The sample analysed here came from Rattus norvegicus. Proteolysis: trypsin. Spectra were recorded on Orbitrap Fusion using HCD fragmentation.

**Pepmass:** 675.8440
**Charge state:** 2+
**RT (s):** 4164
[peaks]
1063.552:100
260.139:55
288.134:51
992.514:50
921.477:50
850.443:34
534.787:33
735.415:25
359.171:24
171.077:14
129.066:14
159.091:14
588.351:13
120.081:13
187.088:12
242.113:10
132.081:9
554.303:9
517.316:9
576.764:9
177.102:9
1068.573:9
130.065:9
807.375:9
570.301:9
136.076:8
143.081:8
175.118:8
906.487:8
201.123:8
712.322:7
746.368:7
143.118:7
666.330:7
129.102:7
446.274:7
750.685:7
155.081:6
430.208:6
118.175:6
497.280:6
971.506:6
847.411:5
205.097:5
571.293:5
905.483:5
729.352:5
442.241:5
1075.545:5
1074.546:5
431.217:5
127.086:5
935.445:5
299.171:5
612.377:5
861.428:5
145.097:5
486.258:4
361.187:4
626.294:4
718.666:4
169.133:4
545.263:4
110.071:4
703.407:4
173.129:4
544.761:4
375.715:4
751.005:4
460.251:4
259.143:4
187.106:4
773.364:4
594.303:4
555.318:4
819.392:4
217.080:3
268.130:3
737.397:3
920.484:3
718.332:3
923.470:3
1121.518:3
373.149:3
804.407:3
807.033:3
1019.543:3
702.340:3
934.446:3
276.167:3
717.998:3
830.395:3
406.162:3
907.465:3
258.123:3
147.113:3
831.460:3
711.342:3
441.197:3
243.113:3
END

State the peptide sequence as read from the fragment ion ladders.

At charge 2+, a precursor m/z of 675.8440 gives a neutral mass of 1349.673 Da.

y series, C-terminal end first, starting from the mass of water plus a proton (19.018):
y1 175.118: +156.100 = R
y2 276.167: +101.049 = T
y4 446.274: +170.107 = a mass that would fit A + V, or G + L/I
y6 588.351: +142.077 = possibly A + A
y7 735.415: +147.064 = F
y8 850.443: +115.028 = D
y9 921.477: +71.034 = A
y10 992.514: +71.037 = A
y11 1063.552: +71.038 = A
MH+ minus the last y ion: 287.13 = a mass that would fit M + R, or T + W

Series: b; read from: N-terminus; start: a proton (1.007):
b2 288.134: +287.127 = a mass that would fit M + R, or T + W
b3 359.171: +71.037 = A
b4 430.208: +71.037 = A

The steps fix (287.127 Da)AAADF(142.077 Da)(170.107 Da)TR, where a mass stands for residues that they leave open.

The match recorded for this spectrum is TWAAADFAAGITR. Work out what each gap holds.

Gap 287.127 -> TW (287.127)
Gap 142.077 -> AA (142.074)
Gap 170.107 -> GI (170.106)
Calculated mass 1349.673 Da; observed 1349.673 Da.

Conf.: 99%
Matched peaks: immonium F (120.081) | int AG (129.066) | int AA (143.081) | immonium W (159.091) | y1 (175.118) | int WA (258.123) | y2-17 (259.143) | a2 (260.139) | y2 (276.167) | b2 (288.134) | b3 (359.171) | b4 (430.208) | y4 (446.274) | y6 (588.351) | y7 (735.415) | y8 (850.443) | y9 (921.477) | y10 (992.514) | y11 (1063.552)